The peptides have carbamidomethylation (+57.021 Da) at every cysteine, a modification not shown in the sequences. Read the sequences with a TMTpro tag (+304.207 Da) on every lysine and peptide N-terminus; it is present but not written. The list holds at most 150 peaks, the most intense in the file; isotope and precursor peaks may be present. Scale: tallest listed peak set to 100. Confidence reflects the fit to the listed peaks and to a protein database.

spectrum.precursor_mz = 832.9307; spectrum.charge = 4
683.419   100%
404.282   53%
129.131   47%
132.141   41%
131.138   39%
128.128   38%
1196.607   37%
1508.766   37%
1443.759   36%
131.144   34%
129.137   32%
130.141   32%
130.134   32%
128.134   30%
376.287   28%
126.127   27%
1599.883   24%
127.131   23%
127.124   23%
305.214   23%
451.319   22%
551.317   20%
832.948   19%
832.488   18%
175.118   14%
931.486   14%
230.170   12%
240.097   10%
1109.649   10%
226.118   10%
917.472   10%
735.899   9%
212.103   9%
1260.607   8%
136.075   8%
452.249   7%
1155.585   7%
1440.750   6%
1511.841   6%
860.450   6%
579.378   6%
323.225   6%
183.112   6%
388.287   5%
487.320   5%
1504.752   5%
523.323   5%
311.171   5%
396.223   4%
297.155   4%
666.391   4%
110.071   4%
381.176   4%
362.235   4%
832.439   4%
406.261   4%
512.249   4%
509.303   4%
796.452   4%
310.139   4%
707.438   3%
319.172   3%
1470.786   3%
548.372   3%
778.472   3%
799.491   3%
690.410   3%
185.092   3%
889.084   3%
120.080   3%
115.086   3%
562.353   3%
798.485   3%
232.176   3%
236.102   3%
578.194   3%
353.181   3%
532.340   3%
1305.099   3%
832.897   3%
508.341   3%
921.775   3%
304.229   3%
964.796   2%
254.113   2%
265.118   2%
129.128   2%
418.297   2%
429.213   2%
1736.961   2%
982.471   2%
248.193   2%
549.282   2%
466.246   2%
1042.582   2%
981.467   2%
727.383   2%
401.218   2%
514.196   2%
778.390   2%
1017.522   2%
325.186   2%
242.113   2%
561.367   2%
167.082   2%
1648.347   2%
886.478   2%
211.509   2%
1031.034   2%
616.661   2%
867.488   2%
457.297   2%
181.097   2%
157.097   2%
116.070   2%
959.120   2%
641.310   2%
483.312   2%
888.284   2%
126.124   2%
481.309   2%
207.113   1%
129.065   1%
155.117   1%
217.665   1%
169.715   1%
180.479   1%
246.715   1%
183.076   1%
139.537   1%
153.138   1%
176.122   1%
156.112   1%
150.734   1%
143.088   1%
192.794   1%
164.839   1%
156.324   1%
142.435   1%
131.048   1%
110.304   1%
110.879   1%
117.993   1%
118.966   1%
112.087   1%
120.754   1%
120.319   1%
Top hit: M[Oxidation]VPPDAPSSVSTGSPQPPSFTYAQQK
Confidence: probable, 90%
Other contenders: n/a
Mass error: -0.2 ppm
Intensity explained: 45%
Cleavages seen: 10 of 25
Protein match: Zyxin (Zyx, Q62523)
Protein positions: 287-312
Species: Mus musculus
Observed mass: 3327.694 Da
Residues the ladder does not order: P3-D5, P7-Q16, P17-F20, T21-Y22
Peaks accounted for: 120.080 is imm. F, 126.124 is reporter, 126.127 is reporter, 127.124 is reporter, 127.131 is reporter, 128.128 is reporter, 128.134 is reporter, 129.128 is reporter, 129.131 is reporter, 129.137 is reporter, 130.134 is reporter, 130.141 is reporter, 131.138 is reporter, 131.144 is reporter, 132.141 is reporter, 136.075 is imm. Y, 305.214 is intact tag, 451.319 is y1, 452.249 is b1, 487.320 is b2-CH4SO, 523.323 is a2, 551.317 is b2, 561.367 is y2-H2O, 562.353 is y2-NH3, 579.378 is y2, 690.410 is y3-NH3, 707.438 is y3, 727.383 is y10-NH3^2, 735.899 is y10^2, 778.472 is y4, 796.452 is b5-CH4SO, 860.450 is b5, 867.488 is b6-CH4SO, 931.486 is b6, 1042.582 is y6, 1470.786 is y10

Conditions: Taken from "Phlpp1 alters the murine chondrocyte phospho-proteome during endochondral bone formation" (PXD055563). The analysed material came from Mus musculus. Conditions of this sample: material: chondrocytes; extract: total protein (unenriched); fraction: 04. Protease for the digest: trypsin. Source instrument: Orbitrap Fusion Lumos.